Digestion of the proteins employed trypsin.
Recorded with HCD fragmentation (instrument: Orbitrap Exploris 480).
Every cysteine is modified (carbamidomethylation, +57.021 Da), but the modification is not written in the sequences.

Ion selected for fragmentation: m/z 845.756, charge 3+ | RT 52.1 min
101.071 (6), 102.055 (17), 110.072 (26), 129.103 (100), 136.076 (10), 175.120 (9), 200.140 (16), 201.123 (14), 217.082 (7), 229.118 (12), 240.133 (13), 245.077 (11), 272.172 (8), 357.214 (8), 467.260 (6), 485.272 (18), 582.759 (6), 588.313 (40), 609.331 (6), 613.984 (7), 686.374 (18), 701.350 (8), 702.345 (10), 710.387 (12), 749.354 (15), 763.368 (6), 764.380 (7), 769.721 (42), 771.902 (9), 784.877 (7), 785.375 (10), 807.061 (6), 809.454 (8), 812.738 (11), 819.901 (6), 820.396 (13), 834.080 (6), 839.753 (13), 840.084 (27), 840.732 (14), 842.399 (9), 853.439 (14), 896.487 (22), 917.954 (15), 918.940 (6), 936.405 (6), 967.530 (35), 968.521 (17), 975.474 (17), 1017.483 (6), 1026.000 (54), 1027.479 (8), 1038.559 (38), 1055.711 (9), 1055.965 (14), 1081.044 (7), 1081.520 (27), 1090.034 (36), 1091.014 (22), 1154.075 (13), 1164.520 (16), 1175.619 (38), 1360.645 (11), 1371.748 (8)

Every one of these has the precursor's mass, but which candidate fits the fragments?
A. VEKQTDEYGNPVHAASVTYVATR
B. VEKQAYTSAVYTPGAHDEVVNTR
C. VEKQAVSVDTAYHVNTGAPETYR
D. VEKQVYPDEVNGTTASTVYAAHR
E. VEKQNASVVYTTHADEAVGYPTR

A

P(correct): 0.99
Explained peaks: y1 175.120 | y5 609.331 | y6 710.387 | y7 809.454 | y8 896.487 | y9 967.530 | y10 1038.559 | y11 1175.619 | y11²⁺ 588.313 | y13 1371.748 | y13²⁺ 686.374 | y15²⁺ 771.902 | y16²⁺ 853.439 | y17²⁺ 917.954 | y18²⁺ 975.474 | y19²⁺ 1026.000 | y20²⁺ 1090.034 | y21²⁺ 1154.075 | y21³⁺ 769.721 | y22³⁺ 812.738 | b2 229.118 | b3 357.214 | b4 485.272 | b6 701.350 | b10 1164.520 | b10²⁺ 582.759 | b12 1360.645 | b13²⁺ 749.354 | b14²⁺ 784.877 | b15²⁺ 820.396 | y19-NH3²⁺ 1017.483 | y20-NH3²⁺ 1081.520 | b4-H2O 467.260 | a2 201.123 | precursor-H2O³⁺ 839.753 | precursor-NH3³⁺ 840.084 | internal TD 217.082 | internal DE 245.077 | immonium Q 101.071 | immonium E 102.055 | immonium H 110.072 | immonium Y 136.076 | b14²⁺+i 785.375